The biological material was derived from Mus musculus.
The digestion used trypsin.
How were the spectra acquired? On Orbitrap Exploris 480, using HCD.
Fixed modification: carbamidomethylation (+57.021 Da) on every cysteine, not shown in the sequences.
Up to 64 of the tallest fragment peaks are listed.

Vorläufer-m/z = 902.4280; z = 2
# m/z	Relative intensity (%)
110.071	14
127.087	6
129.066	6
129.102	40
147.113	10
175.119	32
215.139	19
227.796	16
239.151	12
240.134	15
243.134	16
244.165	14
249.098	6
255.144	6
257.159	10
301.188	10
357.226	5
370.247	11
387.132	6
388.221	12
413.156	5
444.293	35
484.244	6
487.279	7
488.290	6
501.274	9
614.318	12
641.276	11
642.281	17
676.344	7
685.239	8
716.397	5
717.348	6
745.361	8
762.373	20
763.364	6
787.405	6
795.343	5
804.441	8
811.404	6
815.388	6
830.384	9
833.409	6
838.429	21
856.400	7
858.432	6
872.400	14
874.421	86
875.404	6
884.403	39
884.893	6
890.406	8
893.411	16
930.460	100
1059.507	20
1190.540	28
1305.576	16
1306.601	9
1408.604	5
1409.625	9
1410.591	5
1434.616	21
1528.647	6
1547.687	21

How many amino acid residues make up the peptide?
A total of 17 residues.

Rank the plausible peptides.
KQIEDMEPAPSSSSAAR - very strong, 99%

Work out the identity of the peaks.
y1 at 175.119, y8 at 762.373, y9 at 833.409, y10 at 930.460, y11 at 1059.507, y12 at 1190.540, y13 at 1305.576, y14 at 1434.616, y15 at 1547.687, b2 at 257.159, b3 at 370.247, b5 at 614.318, b6 at 745.361, b16^2+ at 815.388, b2-18 at 239.151, b2-17 at 240.134, b7-18 at 856.400, p-18^2+ at 893.411

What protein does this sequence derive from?
WD repeat-containing protein 70 (Wdr70, Q3TWF6), residues 75 to 91.

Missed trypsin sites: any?
Number missed: 1, directly after K1.

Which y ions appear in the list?
y1, y8, y9, y10, y11, y12, y13, y14 and y15.

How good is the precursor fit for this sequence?
The theoretical m/z is 902.4307, which gives an error of -3.0 ppm.